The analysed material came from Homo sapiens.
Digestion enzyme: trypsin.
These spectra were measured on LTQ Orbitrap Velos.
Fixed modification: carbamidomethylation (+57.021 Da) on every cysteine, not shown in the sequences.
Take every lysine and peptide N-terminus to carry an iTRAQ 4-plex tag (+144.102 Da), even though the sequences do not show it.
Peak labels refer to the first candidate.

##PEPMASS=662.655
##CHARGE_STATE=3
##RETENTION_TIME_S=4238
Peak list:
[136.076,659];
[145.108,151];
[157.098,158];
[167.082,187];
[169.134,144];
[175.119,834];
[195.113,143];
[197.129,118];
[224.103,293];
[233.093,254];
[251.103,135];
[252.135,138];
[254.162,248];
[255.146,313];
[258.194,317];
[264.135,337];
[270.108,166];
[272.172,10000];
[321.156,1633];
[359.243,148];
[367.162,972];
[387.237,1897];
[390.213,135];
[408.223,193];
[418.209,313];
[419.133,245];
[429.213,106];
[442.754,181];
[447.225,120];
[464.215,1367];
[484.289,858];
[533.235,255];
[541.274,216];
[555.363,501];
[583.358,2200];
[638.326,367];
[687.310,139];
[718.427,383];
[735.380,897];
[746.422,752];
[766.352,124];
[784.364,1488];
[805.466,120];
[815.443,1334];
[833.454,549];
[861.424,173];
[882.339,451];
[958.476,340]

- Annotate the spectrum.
  272.172: y2, 583.358: b4, 387.237: b2, 464.215: internal-PPPGD, 815.443: b6-18, 367.162: internal-PPGD, 735.380: y7, 484.289: b3, 175.119: y1, 746.422: b5, 136.076: imm Y, 833.454: b6, 555.363: a4, 718.427: a5, 638.326: y6, 958.476: y10-98, 258.194: b1, 255.146: y2-17, 233.093: internal-YS-18, 254.162: y2-18, 419.133: internal-PPGS(+79.97), 541.274: y5, 861.424: y9-98, 270.108: internal-PGD, 145.108: whole tag, 359.243: a2, 169.134: internal-PV-28, 195.113: internal-PP, 252.135: internal-PPG, 251.103: internal-YS, 447.225: internal-PVYS, 805.466: a6, 197.129: internal-PV

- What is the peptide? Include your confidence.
  LEPVYSPPGS(+79.97)PPPGDPR
Estimated confidence: 0.95

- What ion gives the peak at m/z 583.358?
  m/z 583.358 represents b4, namely the first 4 residues (LEPV), charge 1+.

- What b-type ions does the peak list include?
  b1, b2, b3, b4, b5 and b6.